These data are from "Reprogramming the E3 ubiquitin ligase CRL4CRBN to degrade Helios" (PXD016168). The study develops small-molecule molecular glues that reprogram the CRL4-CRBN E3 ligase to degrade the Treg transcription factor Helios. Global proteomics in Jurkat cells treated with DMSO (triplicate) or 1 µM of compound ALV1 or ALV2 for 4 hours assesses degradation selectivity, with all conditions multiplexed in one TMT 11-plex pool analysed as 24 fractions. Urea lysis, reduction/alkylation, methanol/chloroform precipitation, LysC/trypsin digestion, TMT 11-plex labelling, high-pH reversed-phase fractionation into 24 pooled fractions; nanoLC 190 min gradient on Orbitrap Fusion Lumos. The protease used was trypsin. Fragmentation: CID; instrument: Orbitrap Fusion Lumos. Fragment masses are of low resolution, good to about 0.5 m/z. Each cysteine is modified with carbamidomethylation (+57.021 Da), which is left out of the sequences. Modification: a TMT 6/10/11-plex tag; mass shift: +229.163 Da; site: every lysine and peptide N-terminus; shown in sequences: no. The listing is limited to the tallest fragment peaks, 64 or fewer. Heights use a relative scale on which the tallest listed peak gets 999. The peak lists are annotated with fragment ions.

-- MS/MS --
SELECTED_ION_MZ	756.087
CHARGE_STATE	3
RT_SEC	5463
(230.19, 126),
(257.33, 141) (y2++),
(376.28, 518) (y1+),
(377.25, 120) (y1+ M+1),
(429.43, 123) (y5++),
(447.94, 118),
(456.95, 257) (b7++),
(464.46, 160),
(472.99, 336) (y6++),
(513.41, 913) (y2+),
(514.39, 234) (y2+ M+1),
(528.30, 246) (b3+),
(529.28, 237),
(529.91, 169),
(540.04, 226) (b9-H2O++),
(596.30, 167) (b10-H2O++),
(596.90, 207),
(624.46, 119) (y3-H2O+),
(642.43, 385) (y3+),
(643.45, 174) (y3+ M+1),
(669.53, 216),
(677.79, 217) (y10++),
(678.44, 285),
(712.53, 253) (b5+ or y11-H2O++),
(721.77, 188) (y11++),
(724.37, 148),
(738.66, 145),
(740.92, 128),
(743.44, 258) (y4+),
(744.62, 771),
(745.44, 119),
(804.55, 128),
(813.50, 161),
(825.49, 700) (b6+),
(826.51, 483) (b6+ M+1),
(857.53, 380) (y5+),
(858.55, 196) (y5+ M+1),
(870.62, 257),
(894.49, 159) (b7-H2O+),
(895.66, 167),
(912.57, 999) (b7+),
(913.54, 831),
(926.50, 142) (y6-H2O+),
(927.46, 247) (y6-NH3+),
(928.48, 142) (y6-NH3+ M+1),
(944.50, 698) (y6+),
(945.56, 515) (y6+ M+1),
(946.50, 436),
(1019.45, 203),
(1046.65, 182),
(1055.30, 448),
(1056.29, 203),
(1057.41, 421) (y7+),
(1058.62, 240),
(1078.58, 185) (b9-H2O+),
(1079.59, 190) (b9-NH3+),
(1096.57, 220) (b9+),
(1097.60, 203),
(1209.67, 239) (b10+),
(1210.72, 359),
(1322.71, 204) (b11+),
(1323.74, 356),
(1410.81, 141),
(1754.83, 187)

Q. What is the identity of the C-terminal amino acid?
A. K (lysine).

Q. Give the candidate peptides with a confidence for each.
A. PNSPSISPSILSNTEHK
Est. probability: 99%